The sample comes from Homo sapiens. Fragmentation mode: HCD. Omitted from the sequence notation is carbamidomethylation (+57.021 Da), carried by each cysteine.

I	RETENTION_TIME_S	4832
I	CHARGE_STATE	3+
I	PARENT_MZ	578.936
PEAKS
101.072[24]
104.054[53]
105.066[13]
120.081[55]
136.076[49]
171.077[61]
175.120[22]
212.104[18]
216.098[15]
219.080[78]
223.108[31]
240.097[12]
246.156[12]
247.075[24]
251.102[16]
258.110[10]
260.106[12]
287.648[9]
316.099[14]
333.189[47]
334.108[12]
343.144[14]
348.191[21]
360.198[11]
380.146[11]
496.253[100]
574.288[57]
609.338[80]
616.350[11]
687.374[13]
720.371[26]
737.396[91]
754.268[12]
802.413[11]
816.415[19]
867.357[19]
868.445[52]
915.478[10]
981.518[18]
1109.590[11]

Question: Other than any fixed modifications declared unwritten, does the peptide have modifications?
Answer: No, nothing to report.

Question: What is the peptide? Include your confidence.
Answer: DMSYEQLMQLYSAR
Probability correct: 0.99
Next best: none close

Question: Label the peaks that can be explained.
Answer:
imm Q 101.072
imm M 104.054
imm Y 136.076
y1 175.120
a2 219.080
internal-SY-28 223.108
internal-EQ-18 240.097
y2 246.156
b2 247.075
internal-SY 251.102
internal-EQ 258.110
internal-MQ 260.106
b3-18 316.099
y3 333.189
b3 334.108
y6-18^2 360.198
internal-SYE 380.146
y4 496.253
y5 609.338
y6-17 720.371
y6 737.396
b6 754.268
b7 867.357
y7 868.445
y8 981.518
y9 1109.590

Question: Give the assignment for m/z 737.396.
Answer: The ion y6 accounts for m/z 737.396: the last 6 residues (QLYSAR), charge 1+.

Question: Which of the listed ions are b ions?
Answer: b2, b3, b6 and b7.